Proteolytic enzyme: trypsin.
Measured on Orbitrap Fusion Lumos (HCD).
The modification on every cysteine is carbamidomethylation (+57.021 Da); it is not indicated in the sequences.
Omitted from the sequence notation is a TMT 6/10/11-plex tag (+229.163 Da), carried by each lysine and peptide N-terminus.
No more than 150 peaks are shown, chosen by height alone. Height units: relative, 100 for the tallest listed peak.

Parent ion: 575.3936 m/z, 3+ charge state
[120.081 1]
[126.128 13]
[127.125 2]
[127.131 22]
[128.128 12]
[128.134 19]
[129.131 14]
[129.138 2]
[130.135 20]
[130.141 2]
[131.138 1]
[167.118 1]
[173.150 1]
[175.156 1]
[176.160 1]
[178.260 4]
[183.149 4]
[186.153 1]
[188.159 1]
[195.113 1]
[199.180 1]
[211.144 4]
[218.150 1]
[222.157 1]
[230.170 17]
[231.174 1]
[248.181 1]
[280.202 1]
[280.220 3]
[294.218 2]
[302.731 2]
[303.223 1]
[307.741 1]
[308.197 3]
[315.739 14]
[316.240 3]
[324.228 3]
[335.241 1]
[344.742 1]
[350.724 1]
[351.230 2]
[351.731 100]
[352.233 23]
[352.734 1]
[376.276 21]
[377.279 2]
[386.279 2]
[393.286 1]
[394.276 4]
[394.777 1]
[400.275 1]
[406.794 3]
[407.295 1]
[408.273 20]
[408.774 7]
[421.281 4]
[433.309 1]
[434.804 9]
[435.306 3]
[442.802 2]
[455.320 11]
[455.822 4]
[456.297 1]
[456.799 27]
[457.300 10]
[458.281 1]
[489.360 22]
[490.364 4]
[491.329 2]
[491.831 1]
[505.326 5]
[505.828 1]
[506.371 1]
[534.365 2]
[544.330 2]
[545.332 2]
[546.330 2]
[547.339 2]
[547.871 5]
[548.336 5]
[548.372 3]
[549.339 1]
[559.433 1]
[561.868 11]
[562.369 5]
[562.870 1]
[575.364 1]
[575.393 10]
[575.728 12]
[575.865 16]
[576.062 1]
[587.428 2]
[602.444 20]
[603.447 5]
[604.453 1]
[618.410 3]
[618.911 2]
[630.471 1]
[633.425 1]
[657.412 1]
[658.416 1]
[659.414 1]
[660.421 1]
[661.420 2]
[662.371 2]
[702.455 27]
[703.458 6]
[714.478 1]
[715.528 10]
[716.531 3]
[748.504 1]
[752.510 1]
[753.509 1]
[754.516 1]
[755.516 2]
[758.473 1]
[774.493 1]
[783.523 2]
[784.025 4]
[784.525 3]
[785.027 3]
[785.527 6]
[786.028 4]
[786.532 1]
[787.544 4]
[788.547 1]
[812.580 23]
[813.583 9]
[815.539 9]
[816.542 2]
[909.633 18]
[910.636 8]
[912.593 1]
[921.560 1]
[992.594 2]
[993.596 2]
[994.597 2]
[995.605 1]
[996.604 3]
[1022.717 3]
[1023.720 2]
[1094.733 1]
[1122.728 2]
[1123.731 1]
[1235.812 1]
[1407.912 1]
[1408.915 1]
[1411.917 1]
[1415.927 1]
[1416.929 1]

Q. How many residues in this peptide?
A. Residues: 9.

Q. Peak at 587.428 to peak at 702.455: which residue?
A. With a residue mass of 115.027, aspartate (D) matches the gap of 115.027.

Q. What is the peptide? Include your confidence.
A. KDLPPLLLK [almost certain]

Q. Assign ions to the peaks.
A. 351.731: b_2 2+, 456.799: b_4 2+, 702.455: b_2, 352.233: b_2 2+ iso1, 812.580: y_5, 489.360: y_2, 127.131: tag reporter, 376.276: y_1, 408.273: b_3 2+, 130.135: tag reporter, 602.444: y_3, 128.134: tag reporter, 909.633: y_6, 230.170: intact tag, 129.131: tag reporter, 126.128: tag reporter, 575.728: precursor 3+ iso1, 128.128: tag reporter, 455.320: y_6 2+, 561.868: b_6 2+, 575.393: precursor 3+, 457.300: b_4 2+ iso1, 715.528: y_4, 815.539: b_3, 813.583: y_5 iso1, 910.636: y_6 iso1, 408.774: b_3 2+ iso1, 703.458: b_2 iso1, 562.369: b_6 2+ iso1, 603.447: y_3 iso1, 505.326: b_5 2+, 455.822: y_6 2+ iso1, 787.544: a_3, 421.281: internal LPPL, 211.144: internal LP, 490.364: y_2 iso1, 183.149: internal LP-CO, 1022.717: y_7, 618.410: b_7 2+, 308.197: internal LPP, 716.531: y_4 iso1, 406.794: y_5 2+, 324.228: internal PLL, 816.542: b_3 iso1, 129.138: tag reporter, 587.428: b_1, 618.911: b_7 2+ iso1, 294.218: b_1 2+, 377.279: y_1 iso1, 534.365: internal PPLLL, 1122.728: b_6, 1023.720: y_7 iso1, 130.141: tag reporter, 127.125: tag reporter, 505.828: b_5 2+ iso1, 576.062: precursor 3+ iso2, 352.734: b_2 2+ iso2, 1094.733: a_6, 1235.812: b_7, 788.547: a_3 iso1, 604.453: y_3 iso2, 407.295: y_5 2+ iso1, 1123.731: b_6 iso1, 231.174: intact tag iso1, 195.113: internal PP, 912.593: b_4, 562.870: b_6 2+ iso2, 559.433: a_1, 131.138: tag reporter, 167.118: internal PP-CO

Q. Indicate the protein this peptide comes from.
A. RNA cytidine acetyltransferase (Nat10, G3GYY4), residues 689 to 697.

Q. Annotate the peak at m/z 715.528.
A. The peak at m/z 715.528 is y_4: the last 4 residues (LLLK), charge 1+.

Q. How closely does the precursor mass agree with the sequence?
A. Using the theoretical m/z of 575.3933, one obtains an error of +0.6 ppm.